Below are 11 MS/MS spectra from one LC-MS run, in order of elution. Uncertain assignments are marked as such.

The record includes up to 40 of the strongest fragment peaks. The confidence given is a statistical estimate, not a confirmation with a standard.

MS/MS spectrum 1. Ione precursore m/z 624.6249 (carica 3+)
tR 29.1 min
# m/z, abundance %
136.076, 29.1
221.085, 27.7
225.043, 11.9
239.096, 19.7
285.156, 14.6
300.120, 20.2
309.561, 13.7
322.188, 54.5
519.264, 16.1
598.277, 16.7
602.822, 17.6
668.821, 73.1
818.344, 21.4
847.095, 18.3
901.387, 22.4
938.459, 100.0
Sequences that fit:
1) IGYSDPSDVPDKH(+57.02)C(+57.02)PK (confidence 0.35)
Identified fragments:
| m/z | ion |
|---|---|
| 598.277 | y4 |
| 938.459 | y7 |
| 519.264 | y8++ |
| 668.821 | y11++ |
| 300.120 | SDP internal |
| 136.076 | imm(Y) |

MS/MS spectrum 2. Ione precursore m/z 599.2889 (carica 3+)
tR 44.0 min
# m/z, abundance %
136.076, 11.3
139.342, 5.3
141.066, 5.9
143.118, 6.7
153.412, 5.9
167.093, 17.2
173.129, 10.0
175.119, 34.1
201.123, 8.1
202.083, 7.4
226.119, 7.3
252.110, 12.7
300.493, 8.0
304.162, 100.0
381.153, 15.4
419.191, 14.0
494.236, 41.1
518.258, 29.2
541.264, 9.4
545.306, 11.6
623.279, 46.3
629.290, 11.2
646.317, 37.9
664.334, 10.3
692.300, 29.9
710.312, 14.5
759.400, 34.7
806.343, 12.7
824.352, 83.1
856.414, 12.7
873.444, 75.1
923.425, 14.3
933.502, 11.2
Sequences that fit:
1) (+57.02)-HGEIESNVNLQVDER (confidence 0.60)
2) H(+57.02)GEIESNVNLQVDER (confidence 0.10)
Identified fragments for the leading candidate:
| m/z | ion |
|---|---|
| 175.119 | y1 |
| 304.162 | y2 |
| 419.191 | y3 |
| 518.258 | y4 |
| 646.317 | y5 |
| 759.400 | y6 |
| 873.444 | y7 |
| 252.110 | b2 |
| 381.153 | b3 |
| 494.236 | b4 |
| 623.279 | b5 |
| 710.312 | b6 |
| 824.352 | b7 |
| 923.425 | b8 |
| 629.290 | y5-NH3 |
| 856.414 | y7-NH3 |
| 692.300 | b6-H2O |
| 806.343 | b7-H2O |
| 167.093 | a1 |
| 202.083 | SN internal |

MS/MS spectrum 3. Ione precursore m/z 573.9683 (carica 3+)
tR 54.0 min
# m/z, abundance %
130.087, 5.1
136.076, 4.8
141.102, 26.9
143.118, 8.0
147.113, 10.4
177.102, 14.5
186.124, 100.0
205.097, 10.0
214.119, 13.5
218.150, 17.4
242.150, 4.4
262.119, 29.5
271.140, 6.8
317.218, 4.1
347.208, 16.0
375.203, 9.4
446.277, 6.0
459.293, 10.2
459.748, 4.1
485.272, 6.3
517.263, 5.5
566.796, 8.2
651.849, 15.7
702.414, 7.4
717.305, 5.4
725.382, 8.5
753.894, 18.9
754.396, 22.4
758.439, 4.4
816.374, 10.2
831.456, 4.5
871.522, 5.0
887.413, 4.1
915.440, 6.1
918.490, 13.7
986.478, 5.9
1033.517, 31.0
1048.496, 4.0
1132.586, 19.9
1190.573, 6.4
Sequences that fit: no peptide assigned

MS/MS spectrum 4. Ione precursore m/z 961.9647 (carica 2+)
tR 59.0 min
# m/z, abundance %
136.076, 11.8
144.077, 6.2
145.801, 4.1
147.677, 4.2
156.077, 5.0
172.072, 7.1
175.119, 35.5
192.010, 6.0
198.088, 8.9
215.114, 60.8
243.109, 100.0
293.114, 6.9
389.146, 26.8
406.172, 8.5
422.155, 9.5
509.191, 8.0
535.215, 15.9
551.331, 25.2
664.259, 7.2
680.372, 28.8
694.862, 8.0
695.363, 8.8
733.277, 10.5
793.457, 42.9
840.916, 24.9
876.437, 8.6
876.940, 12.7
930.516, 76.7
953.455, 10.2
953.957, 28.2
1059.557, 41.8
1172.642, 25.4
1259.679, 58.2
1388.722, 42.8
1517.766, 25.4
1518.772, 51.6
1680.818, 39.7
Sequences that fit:
1) (+57.02)-NAYEESLEHLETFKR (confidence 0.90)
Mods: carbamidomethylation on the N-terminus
Identified fragments:
| m/z | ion |
|---|---|
| 175.119 | y1 |
| 551.331 | y4 |
| 680.372 | y5 |
| 793.457 | y6 |
| 930.516 | y7 |
| 1059.557 | y8 |
| 1172.642 | y9 |
| 1259.679 | y10 |
| 1388.722 | y11 |
| 694.862 | y11++ |
| 1517.766 | y12 |
| 1680.818 | y13 |
| 840.916 | y13++ |
| 876.437 | y14++ |
| 172.072 | b1 |
| 243.109 | b2 |
| 406.172 | b3 |
| 535.215 | b4 |
| 664.259 | b5 |
| 389.146 | b3-NH3 |
| 733.277 | b6-H2O |
| 144.077 | a1 |
| 215.114 | a2 |
| 953.455 | precursor-NH3++ |
| 293.114 | YE internal |
| 422.155 | YEE internal |
| 509.191 | YEES internal |
| 136.076 | imm(Y) |
| 695.363 | y11++ isotope |
| 876.940 | y14++ isotope |

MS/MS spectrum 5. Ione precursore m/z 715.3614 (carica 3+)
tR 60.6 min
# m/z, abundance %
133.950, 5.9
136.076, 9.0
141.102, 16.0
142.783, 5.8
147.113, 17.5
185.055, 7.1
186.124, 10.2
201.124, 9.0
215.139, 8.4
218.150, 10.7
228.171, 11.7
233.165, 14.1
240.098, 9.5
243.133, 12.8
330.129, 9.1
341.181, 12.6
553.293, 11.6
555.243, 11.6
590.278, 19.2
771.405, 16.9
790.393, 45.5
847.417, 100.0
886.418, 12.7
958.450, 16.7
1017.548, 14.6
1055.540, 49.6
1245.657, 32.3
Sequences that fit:
1) VKLEQQVDDLEGSLEQE(+57.02)K (confidence 0.20)
2) VKLEQQVDDLEGSLE(+57.02)QEK (confidence 0.20)
Identified fragments for the leading candidate:
| m/z | ion |
|---|---|
| 147.113 | y1 |
| 590.278 | y4 |
| 790.393 | y6 |
| 847.417 | y7 |
| 228.171 | b2 |
| 1055.540 | b9 |
| 958.450 | y8-H2O |
| 201.124 | SL internal |
| 215.139 | LE-CO internal |
| 243.133 | LE internal |
| 330.129 | VDD internal |

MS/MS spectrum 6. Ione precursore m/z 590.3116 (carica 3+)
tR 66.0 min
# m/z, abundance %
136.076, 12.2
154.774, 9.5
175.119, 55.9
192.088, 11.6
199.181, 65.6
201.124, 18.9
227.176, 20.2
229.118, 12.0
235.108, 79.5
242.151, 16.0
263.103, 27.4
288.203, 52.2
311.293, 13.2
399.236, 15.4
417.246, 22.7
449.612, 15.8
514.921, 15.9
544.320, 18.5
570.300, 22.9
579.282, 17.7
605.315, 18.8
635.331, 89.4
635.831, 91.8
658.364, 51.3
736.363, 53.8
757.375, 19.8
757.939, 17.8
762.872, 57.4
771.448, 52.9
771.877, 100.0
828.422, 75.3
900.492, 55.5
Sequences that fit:
1) ILASDKPYILAEELR plus a calcium ion in place of two protons (+37.947 Da), site not determined (confidence 0.90)
Source protein: Alpha-actinin-2 (Actn2, Q9JI91)
Organism: Mus musculus
Identified fragments:
| m/z | ion |
|---|---|
| 175.119 | y1 |
| 288.203 | y2 |
| 417.246 | y3 |
| 635.331 | y10++ |
| 736.363 | y12++ |
| 771.877 | y13++ |
| 514.921 | y13+++ |
| 828.422 | y14++ |
| 227.176 | b2 |
| 399.236 | y3-H2O |
| 762.872 | y13-H2O++ |
| 199.181 | a2 |
| 136.076 | imm(Y) |
| 635.831 | y10++ isotope |

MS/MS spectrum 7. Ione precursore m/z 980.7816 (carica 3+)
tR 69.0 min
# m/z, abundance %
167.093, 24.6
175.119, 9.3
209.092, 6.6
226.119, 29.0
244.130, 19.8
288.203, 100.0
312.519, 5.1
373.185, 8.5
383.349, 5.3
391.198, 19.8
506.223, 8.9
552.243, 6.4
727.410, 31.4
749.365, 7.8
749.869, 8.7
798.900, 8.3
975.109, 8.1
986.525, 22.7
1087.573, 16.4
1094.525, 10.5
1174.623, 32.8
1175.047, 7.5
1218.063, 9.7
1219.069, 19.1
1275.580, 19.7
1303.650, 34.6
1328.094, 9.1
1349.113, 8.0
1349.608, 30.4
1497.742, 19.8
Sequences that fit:
1) DKFDSC(+57.02)SFDLEVH(+57.02)ESTGTTPNIDIR (confidence 0.90)
Mods: carbamidomethylation on C6 and carbamidomethylation on H13
Source protein: Myosin-binding protein C, slow-type (Mybpc1, A0A571BEN1)
Organism: Mus musculus
Identified fragments:
| m/z | ion |
|---|---|
| 175.119 | y1 |
| 288.203 | y2 |
| 727.410 | y6 |
| 986.525 | y9 |
| 1087.573 | y10 |
| 1303.650 | y12 |
| 1497.742 | y13 |
| 749.365 | y13++ |
| 798.900 | y14++ |
| 1094.525 | y19++ |
| 1218.063 | y21++ |
| 1275.580 | y22++ |
| 1349.113 | y23++ |
| 244.130 | b2 |
| 391.198 | b3 |
| 506.223 | b4 |
| 226.119 | b2-H2O |
| 373.185 | b3-H2O |
| 975.109 | precursor-NH3+++ |
| 552.243 | EVH(+57.02)E internal |
| 749.869 | y13++ isotope |

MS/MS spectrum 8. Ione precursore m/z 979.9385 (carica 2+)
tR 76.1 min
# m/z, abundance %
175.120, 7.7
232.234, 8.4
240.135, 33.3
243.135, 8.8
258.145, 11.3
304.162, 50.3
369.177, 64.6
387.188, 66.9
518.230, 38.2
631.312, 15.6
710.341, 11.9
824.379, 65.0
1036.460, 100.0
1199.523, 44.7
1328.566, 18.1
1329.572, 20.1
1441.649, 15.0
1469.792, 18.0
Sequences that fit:
1) (+57.02)-VTEMLEYPDYELDER (confidence 0.75)
Identified fragments:
| m/z | ion |
|---|---|
| 175.120 | y1 |
| 304.162 | y2 |
| 824.379 | y6 |
| 1036.460 | y8 |
| 1199.523 | y9 |
| 1328.566 | y10 |
| 1441.649 | y11 |
| 258.145 | b2 |
| 387.188 | b3 |
| 518.230 | b4 |
| 631.312 | b5 |
| 240.135 | b2-H2O |
| 369.177 | b3-H2O |
| 243.135 | LE internal |
| 1329.572 | y10 isotope |

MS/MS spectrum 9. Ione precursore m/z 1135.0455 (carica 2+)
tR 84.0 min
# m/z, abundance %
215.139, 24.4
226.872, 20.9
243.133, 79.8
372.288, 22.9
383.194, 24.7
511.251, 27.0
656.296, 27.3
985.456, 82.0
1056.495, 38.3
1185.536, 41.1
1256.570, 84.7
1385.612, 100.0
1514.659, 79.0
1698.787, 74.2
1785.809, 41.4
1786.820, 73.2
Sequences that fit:
1) LELQSALEEAEASLEH(+57.02)EEGK (confidence 0.50)
2) LELQSALEEAEASLEHE(+57.02)EGK (confidence 0.10)
3) LELQSALEEAEASLEHEE(+57.02)GK (confidence 0.10)
Identified fragments for the leading candidate:
| m/z | ion |
|---|---|
| 656.296 | y5 |
| 985.456 | y8 |
| 1056.495 | y9 |
| 1185.536 | y10 |
| 1256.570 | y11 |
| 1385.612 | y12 |
| 1514.659 | y13 |
| 1698.787 | y15 |
| 1785.809 | y16 |
| 243.133 | b2 |
| 215.139 | a2 |
| 1786.820 | y16 isotope |

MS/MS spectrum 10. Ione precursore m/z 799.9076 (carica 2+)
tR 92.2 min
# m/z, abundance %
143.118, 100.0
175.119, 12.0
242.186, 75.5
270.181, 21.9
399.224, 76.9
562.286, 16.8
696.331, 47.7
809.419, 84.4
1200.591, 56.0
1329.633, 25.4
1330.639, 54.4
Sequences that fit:
1) (+57.02)-IVEYLDIGFDTTR (confidence 0.75)
Identified fragments:
| m/z | ion |
|---|---|
| 175.119 | y1 |
| 696.331 | y6 |
| 809.419 | y7 |
| 1200.591 | y10 |
| 1329.633 | y11 |
| 270.181 | b2 |
| 399.224 | b3 |
| 562.286 | b4 |
| 143.118 | a1 |
| 242.186 | a2 |

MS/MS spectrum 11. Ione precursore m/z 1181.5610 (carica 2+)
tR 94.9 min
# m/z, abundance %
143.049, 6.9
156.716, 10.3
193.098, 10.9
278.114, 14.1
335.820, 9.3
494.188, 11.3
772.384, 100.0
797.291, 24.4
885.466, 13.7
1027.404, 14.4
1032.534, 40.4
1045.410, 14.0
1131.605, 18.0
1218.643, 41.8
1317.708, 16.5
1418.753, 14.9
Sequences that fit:
1) (+57.02)-YGSETSDFTVSVFIPEEELR (confidence 0.70)
Identified fragments:
| m/z | ion |
|---|---|
| 772.384 | y6 |
| 885.466 | y7 |
| 1032.534 | y8 |
| 1131.605 | y9 |
| 1218.643 | y10 |
| 1317.708 | y11 |
| 1418.753 | y12 |
| 278.114 | b2 |
| 494.188 | b4 |
| 797.291 | b7 |
| 1045.410 | b9 |
| 1027.404 | b9-H2O |
| 193.098 | a1 |

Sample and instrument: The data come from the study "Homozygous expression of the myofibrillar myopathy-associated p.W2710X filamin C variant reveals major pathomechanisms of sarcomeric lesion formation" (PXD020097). Species: Mus musculus. The study examines homozygous knock-in mice carrying the myofibrillar myopathy-associated filamin C p.W2711X truncation to uncover mechanisms of sarcomeric lesion formation. Type I and type II fibers were laser-microdissected from soleus muscle of homozygous and wild-type mice and compared by label-free spectral-counting proteomics. The sample: material: soleus muscle fiber sarcoplasm, laser-microdissected; extract: tryptic digest. The digesting enzyme was trypsin. The mass spectrometer was Q Exactive.